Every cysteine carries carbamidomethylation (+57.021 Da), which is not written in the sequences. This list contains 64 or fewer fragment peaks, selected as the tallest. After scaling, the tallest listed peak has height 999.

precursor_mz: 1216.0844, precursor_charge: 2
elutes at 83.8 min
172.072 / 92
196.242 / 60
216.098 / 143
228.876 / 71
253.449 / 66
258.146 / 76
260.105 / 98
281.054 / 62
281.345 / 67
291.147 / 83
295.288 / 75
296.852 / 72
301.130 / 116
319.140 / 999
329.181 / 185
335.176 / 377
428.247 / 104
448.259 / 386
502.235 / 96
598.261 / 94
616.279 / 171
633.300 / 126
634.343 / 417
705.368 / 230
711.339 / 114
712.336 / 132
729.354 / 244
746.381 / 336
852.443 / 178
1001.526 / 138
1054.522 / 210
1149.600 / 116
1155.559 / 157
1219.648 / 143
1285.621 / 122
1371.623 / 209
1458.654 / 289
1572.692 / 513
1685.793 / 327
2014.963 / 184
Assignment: NGFVTNLINSSETSDFAWIGMK
P(correct): 0.99
Mods: none
Elemental formula: C108H163N27O35S
Precursor mass error: +0.7 ppm
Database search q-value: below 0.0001
Fragment matches:
172.072 / 92 b2
196.242 / 60 n/a
216.098 / 143 int. TN
228.876 / 71 n/a
253.449 / 66 n/a
258.146 / 76 n/a
260.105 / 98 n/a
281.054 / 62 n/a
281.345 / 67 n/a
291.147 / 83 a3
295.288 / 75 n/a
296.852 / 72 n/a
301.130 / 116 b3-18
319.140 / 999 b3
329.181 / 185 int. TNL
335.176 / 377 y3
428.247 / 104 int. VTNL
448.259 / 386 y4
502.235 / 96 b5-17
598.261 / 94 n/a
616.279 / 171 b6-17
633.300 / 126 b6
634.343 / 417 y5
705.368 / 230 y6
711.339 / 114 n/a
712.336 / 132 n/a
729.354 / 244 b7-17
746.381 / 336 b7
852.443 / 178 y7
1001.526 / 138 n/a
1054.522 / 210 n/a
1149.600 / 116 n/a
1155.559 / 157 y10
1219.648 / 143 n/a
1285.621 / 122 n/a
1371.623 / 209 y12
1458.654 / 289 y13
1572.692 / 513 y14
1685.793 / 327 y15
2014.963 / 184 n/a

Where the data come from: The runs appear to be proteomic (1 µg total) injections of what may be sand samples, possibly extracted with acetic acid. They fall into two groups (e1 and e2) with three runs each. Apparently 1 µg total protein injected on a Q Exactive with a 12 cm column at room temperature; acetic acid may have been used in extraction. Enzyme used for proteolysis: trypsin. The peptide ions were fragmented by HCD.